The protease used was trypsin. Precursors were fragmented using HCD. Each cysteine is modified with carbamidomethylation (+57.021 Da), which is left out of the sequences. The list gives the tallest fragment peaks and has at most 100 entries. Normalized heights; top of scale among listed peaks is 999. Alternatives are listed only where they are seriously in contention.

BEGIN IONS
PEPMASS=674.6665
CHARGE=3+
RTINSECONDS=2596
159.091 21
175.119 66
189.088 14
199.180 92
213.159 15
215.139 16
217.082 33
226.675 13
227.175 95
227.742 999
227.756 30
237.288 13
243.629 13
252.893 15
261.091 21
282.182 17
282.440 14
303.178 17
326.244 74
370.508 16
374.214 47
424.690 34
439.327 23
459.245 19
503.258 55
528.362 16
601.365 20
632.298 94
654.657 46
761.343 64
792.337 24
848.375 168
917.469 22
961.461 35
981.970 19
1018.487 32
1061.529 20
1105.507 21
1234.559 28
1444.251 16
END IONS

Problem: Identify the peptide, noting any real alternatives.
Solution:
1. LIVISMMESGLSEEEAQR, probability 99%

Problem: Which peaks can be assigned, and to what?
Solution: y7+ = 848.375 | b2+ = 227.175 | y5+ = 632.298 | a2+ = 199.180 | b3+ = 326.244 | y1+ = 175.119 | y6+ = 761.343 | y4+ = 503.258 | y3+ = 374.214 | y8+ = 961.461 | y7++ = 424.690 | internal ES = 217.082 | y9+ = 1018.487 | y11+ = 1234.559 | y14++ = 792.337 | b4+ = 439.327 | internal ME = 261.091 | y10+ = 1105.507 | b10+ = 1061.529 | y2+ = 303.178 | internal IV = 213.159 | internal ES-CO = 189.088

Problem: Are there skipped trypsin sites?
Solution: Zero.

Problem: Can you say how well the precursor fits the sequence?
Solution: theoretical_mz=674.6676; error=-1.6 ppm.

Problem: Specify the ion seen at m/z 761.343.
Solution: The signal at m/z 761.343 corresponds to y6+, namely the last 6 residues (EEEAQR), charge 1+.